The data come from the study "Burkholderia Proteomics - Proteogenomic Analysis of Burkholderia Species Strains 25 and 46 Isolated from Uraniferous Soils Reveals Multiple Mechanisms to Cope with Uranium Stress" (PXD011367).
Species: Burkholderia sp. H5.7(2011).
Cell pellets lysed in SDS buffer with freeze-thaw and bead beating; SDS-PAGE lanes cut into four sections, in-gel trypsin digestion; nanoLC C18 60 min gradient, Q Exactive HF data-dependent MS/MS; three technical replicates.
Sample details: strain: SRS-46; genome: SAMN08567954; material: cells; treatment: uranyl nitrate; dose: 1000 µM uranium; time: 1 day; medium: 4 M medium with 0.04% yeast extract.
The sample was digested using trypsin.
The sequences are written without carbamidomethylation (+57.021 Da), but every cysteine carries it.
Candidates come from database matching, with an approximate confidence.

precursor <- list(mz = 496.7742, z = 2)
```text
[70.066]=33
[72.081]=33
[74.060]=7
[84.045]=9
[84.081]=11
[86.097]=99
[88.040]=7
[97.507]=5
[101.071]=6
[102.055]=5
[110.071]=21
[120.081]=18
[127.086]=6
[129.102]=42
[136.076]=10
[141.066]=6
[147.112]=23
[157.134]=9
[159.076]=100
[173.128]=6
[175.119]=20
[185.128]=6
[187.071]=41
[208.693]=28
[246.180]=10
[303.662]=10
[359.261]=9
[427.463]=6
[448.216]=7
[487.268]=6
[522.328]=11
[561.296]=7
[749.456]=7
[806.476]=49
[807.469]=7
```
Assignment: DAGGGLYIVK
Match probability: 0.99
PTMs: none | Formula: C45H73N11O14 | Theoretical neutral mass: 991.5338 Da | Precursor mass error: +0.0 ppm | Intensity explained: 67% | Protein: Probable potassium transport system protein Kup (kup, A0AAE8NM69) | Location: 581-590
Peak identities: 147.112 -> y1+, 246.180 -> y2+, 359.261 -> y3+, 522.328 -> y4+, 749.456 -> y7+, 806.476 -> y8+, 187.071 -> b2+, 129.102 -> y1-H2O+, 88.040 -> a1+, 159.076 -> a2+, 72.081 -> imm(V), 84.081 -> imm(K-NH3), 86.097 -> imm(L/I), 136.076 -> imm(Y)